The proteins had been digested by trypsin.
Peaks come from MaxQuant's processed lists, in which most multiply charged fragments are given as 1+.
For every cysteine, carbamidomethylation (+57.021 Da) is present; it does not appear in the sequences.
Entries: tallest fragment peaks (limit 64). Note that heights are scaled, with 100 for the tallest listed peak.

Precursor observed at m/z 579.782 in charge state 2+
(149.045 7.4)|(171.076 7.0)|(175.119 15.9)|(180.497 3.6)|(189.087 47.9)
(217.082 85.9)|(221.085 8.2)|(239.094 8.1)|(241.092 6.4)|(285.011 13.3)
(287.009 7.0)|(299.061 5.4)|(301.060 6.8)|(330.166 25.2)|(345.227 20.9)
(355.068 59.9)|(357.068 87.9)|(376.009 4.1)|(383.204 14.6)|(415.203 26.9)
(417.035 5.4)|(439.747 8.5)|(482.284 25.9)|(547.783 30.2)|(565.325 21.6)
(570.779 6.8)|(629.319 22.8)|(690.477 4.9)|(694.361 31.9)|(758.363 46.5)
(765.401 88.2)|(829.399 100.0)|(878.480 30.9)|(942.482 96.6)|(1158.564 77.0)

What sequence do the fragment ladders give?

With m/z 579.782 and charge 2+, the precursor has a neutral mass of 1157.549 Da.

Series: y; read from: C-terminus; start: water plus a proton (19.018):
y1 175.119: +156.101 = R
y3 345.227: +170.108 = tentatively A + V, or G + L/I, order unknown
y4 482.284: +137.057 = H
y5 629.319: +147.035 = M(+15.99)
y6 758.363: +129.044 = E
y7 829.399: +71.036 = A
y8 942.482: +113.083 = L/I
How far from the last y ion to MH+? 216.07 = tentatively D + T, or E + S, order unknown

The b-ion series, read from the N-terminus, with a start of 1.007 (one proton):
b2 217.082: +216.075 = tentatively D + T, or E + S, order unknown
b3 330.166: +113.084 = L/I

Together the steps give {216.075}LAEM(ox)H{170.108}R, with each open stretch written as its mass. L = Leu or Ile.

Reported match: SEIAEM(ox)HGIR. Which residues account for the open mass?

SE accounts for the 216.075 gap (calc. 216.075).
GI accounts for the 170.108 gap (calc. 170.106).
Peptide mass: 1157.550 Da (calculated).

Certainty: firm, 99%
Peak identities:
- y7+, 829.399
- y8+, 942.482
- y7-CH4SO+, 765.401
- b2+, 217.082
- precursor+, 1158.564
- a2+, 189.087
- y6+, 758.363
- y6-CH4SO+, 694.361
- y8-CH4SO+, 878.480
- precursor-CH4SO++, 547.783
- y7++, 415.203
- y4+, 482.284
- b3+, 330.166
- y5+, 629.319
- y5-CH4SO+, 565.325
- y3+, 345.227
- y1+, 175.119
- y7-CH4SO++, 383.204
- precursor-H2O++, 570.779